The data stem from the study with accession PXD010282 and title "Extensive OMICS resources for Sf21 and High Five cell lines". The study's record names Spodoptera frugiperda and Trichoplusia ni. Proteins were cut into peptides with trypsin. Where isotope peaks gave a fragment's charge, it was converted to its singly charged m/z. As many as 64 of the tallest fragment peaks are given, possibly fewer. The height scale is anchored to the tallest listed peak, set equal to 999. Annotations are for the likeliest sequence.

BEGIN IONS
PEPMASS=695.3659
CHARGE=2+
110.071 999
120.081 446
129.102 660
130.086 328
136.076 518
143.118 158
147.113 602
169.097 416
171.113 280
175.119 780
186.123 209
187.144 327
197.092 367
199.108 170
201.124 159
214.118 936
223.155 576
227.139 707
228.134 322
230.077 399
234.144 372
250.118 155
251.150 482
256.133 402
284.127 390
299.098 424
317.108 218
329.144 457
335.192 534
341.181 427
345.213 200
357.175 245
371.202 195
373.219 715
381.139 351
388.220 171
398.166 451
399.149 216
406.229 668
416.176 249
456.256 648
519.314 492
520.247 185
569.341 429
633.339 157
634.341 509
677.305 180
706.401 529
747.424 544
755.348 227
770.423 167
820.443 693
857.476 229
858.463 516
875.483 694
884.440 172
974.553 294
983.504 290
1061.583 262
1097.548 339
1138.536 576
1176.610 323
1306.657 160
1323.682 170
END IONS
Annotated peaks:
- 147.113: y1 +K
- 234.144: y2 +S
- 335.192: y3 +T
- 406.229: y4 +A
- 519.314: y5 +I
- 634.341: y6 +D
- 747.424: y7 +L
- 875.483: y8 +Q
- 974.553: y9 +V
- 1061.583: y10 +S
- 1176.610: y11 +D
- 214.118: b2 +VN
- 329.144: b3 +D
- 416.176: b4 +S
- 129.102: y1-H2O
- 130.086: y1-NH3
- 388.220: y4-H2O
- 857.476: y8-H2O
- 858.463: y8-NH3
- 197.092: b2-NH3
- 398.166: b4-H2O
- 399.149: b4-NH3
- 186.123: a2
- 299.098: NDS-H2O internal
- 317.108: NDS internal
- 357.175: QLD internal
Interpretation: VNDSVQLDIATSK - high, 99%
Elemental formula: C58H100N16O23 | Precursor error: +1.8 ppm | Matched intensity: 43% | Bonds covered: 11 of 12 | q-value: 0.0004